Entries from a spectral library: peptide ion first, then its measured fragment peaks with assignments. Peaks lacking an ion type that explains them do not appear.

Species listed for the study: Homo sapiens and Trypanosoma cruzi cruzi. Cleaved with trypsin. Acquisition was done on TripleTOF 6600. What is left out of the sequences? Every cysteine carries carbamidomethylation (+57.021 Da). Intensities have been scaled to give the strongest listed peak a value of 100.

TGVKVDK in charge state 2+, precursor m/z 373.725
129.1034 100.0 y1-H2O
147.1139 25.1 y1
159.0741 11.2 b2
262.1387 20.8 y2
323.2024 13.1 y6^2+
361.2105 28.3 y3
364.7214 26.3 p-H2O^2+
471.2862 9.4 y4-H2O
485.3040 9.3 b5
489.3017 50.7 y4
588.3761 35.8 y5
600.3380 54.8 b6
645.3952 30.6 y6
Probability: 99%

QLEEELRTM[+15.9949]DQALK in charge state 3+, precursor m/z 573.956
102.0544 21.3 immonium E
129.1030 18.6 y1-H2O
130.0849 8.5 y1-NH3
147.1121 30.1 y1
225.1243 9.2 b2-NH3
242.1525 6.3 b2
260.1978 12.0 y2
313.1853 8.9 QAL internal
354.1679 9.9 b3-NH3
459.2978 14.7 y4
610.8228 14.4 y10^2+
686.3229 9.6 b11-H2O^2+
978.5081 7.2 y8
1091.5879 22.0 y9
1243.5605 6.3 b10-H2O
1349.6747 54.7 y11
1414.7186 33.0 y12-CH4SO
1442.6801 31.9 b12-H2O
1460.7144 14.9 y12-H2O
1478.7184 100.0 y12
1591.8051 9.3 y13
Probability: 99%